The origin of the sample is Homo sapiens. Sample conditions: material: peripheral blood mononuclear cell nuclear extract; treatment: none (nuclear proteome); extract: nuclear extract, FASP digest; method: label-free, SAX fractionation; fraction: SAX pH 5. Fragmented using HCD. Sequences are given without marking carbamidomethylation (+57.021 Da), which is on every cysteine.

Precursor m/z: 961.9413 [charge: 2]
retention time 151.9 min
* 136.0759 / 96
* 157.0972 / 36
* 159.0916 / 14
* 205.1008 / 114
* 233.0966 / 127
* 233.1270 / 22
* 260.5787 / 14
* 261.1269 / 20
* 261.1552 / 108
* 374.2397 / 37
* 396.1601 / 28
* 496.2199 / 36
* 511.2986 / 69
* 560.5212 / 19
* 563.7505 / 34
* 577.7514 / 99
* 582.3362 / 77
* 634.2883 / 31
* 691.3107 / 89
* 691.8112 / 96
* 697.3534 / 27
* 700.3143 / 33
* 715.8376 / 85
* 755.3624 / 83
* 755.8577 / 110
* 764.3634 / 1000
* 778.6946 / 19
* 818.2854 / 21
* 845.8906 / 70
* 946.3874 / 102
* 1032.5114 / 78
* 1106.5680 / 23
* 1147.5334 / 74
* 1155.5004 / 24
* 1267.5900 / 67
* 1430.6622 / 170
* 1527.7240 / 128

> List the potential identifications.
TMYPPWDSTFDAHINK (99%)

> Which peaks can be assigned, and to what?
136.0759 Imm-Y | 159.0916 Imm-W | 205.1008 a(2) | 233.0966 b(2) | 261.1552 y(2) | 374.2397 y(3) | 396.1601 b(3) | 496.2199 internal PPWD | 511.2986 y(4) | 582.3362 y(5) | 715.8376 y(12)(2+) | 755.3624 y(13)-18(2+) | 755.8577 y(13)-17(2+) | 764.3634 y(13)(2+) | 845.8906 y(14)(2+) | 1032.5114 y(9) | 1147.5334 y(10) | 1430.6622 y(12) | 1527.7240 y(13)

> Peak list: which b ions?
b2 and b3.

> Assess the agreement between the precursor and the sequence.
Theory gives m/z 961.9407; the error is then +0.6 ppm.

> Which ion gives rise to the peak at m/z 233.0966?
The ion b(2) gives the peak at m/z 233.0966; it corresponds to the first 2 residues (TM), charge 1+.

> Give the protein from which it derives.
Protein kinase C theta type (PRKCQ, Q04759), residues 51 to 66.